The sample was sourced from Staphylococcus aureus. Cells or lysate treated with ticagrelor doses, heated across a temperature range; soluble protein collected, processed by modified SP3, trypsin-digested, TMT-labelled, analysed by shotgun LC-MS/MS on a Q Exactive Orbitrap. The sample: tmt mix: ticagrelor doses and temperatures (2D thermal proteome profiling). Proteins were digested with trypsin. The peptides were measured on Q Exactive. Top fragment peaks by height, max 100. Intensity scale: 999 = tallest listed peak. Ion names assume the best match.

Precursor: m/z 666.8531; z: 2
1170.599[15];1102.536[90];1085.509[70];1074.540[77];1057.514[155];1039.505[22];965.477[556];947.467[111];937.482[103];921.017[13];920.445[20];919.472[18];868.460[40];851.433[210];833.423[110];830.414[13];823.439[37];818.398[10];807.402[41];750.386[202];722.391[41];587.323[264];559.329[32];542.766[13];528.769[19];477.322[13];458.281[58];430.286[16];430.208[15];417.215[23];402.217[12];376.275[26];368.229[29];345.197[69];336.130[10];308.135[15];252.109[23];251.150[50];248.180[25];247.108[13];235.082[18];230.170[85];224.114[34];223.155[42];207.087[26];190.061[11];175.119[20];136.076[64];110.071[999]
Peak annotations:
110.071	imm. H
965.477	b_6
587.323	b_3
851.433	b_5
750.386	b_4
947.467	b_6-H2O
833.423	b_5-H2O
937.482	a_6
1102.536	b_7
230.170	intact tag
1074.540	a_7
1085.509	b_7-NH3
345.197	b_1
136.076	imm. Y
458.281	b_2
251.150	HL internal
223.155	HL-CO internal
722.391	a_4
823.439	a_5
224.114	NH-CO internal
559.329	a_3
368.229	y_3
252.109	NH internal
430.286	a_2
542.766	b_7-H2O^2
Candidates, best first:
  [TMT6plex]-DLEYTNHLV, 0.99
Mods: a TMT 6/10/11-plex tag on the N-terminus | Molecular formula: C57[13C]4H94N13[15N]O19 | Matched intensity: 85% | Cleavages seen: 7 of 8 | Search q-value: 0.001 | Observed mass: 1331.692 Da | Order taken from the database: L8-V9